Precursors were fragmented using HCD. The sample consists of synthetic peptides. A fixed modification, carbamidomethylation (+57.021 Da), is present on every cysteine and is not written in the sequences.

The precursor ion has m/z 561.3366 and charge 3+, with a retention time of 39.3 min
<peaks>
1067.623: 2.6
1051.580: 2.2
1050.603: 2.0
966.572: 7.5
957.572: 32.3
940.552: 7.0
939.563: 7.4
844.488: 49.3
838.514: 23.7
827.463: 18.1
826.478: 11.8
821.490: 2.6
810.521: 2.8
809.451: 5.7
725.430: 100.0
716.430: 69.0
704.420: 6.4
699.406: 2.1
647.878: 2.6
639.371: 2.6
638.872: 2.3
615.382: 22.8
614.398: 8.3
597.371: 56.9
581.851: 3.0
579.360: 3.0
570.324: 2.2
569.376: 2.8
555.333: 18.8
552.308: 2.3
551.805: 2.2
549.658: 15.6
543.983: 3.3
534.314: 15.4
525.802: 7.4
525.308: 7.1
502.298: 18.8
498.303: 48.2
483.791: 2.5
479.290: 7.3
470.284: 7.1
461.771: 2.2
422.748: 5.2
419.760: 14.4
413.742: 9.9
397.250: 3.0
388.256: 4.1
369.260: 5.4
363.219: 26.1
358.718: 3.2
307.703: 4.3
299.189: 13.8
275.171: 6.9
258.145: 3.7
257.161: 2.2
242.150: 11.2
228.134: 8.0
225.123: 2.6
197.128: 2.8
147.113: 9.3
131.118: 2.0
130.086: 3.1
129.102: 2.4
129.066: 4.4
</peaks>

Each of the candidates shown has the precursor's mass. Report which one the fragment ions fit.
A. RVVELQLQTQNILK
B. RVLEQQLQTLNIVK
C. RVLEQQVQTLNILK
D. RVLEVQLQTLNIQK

It's D: RVLEVQLQTLNIQK. b and y ions matched: 18 for A, 3 for B, 3 for C and 25 for D.

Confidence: very strong, 99%
Interpreted peaks: y1 147.11 | y2 275.17 | y3 388.26 | y4 502.30 | y5 615.38 | y6 716.43 | y6 2+ 358.72 | y7 844.49 | y7 2+ 422.75 | y8 957.57 | y8 2+ 479.29 | b3 369.26 | b4 498.30 | b5 597.37 | b5 2+ 299.19 | b6 725.43 | b6 2+ 363.22 | b7 838.51 | b7 2+ 419.76 | b8 966.57 | b8 2+ 483.79 | b9 1067.62 | b9 2+ 534.31 | b11 2+ 647.88 | b12 2+ 704.42 | y1-H2O 129.10 | y1-NH3 130.09 | y2-H2O 257.16 | y2-NH3 258.15 | y6-NH3 699.41 | y7-H2O 826.48 | y7-NH3 827.46 | y7-H2O 2+ 413.74 | y8-H2O 939.56 | y8-NH3 940.55 | y8-H2O 2+ 470.28 | b5-H2O 579.36 | b7-NH3 821.49 | b9-NH3 1050.60 | b9-H2O 2+ 525.31 | b9-NH3 2+ 525.80 | b10-H2O 2+ 581.85 | b11-H2O 2+ 638.87 | a5 569.38 | a7 810.52 | prec-H2O 3+ 555.33 | int. VQ 228.13 | int. QL 242.15 | b11-H2O 2+ 13C 639.37